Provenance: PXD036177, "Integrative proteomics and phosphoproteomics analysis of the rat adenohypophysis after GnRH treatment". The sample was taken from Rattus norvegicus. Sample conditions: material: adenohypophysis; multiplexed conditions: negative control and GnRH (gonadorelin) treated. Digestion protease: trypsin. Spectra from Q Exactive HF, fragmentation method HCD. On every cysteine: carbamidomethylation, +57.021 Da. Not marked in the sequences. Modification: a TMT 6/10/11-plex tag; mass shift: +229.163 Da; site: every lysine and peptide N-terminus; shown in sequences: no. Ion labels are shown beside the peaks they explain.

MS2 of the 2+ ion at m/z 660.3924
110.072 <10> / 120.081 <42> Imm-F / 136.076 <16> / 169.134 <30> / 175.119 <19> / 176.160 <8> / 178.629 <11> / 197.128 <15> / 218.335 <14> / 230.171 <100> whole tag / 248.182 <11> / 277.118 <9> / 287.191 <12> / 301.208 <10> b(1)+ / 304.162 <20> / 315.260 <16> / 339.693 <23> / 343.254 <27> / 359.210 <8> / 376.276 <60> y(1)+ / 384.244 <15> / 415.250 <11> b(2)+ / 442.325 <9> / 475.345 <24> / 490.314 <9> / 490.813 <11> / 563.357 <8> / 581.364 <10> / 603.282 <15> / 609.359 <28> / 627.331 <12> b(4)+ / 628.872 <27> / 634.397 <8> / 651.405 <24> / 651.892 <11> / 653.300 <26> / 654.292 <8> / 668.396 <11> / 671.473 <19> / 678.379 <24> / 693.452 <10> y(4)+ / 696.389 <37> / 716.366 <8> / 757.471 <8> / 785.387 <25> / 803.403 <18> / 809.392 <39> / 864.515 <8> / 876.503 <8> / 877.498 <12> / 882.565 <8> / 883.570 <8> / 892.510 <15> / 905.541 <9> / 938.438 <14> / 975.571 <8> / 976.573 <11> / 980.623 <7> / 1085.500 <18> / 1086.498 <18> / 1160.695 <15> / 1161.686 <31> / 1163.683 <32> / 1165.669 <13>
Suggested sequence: ANPDLFGK (probable)
Molecular formula: C55[13C]8H100N12[15N]2O16; Error: +3.9 ppm; Matched intensity: 21%; Backbone bonds with an ion: 4 of 7; From protein: KICSTOR subunit 2 (Kics2, A0ABK0LKT6); Residues: 309-316; Precursor neutral mass: 1318.770 Da; Residues the ladder does not order: P3-D4, L5-G7
Probable second peptide in the scan: GPPQSPVFEGVYNNSR (3+), giving 175.119 = y(1)+, 384.244 = b(2)+, 609.359 = b(4)+, 653.300 = y(5)+, 696.389 = b(5)+, 809.392 = y(7)+, 892.510 = b(7)+, 938.438 = y(8)+, 1085.500 = y(9)+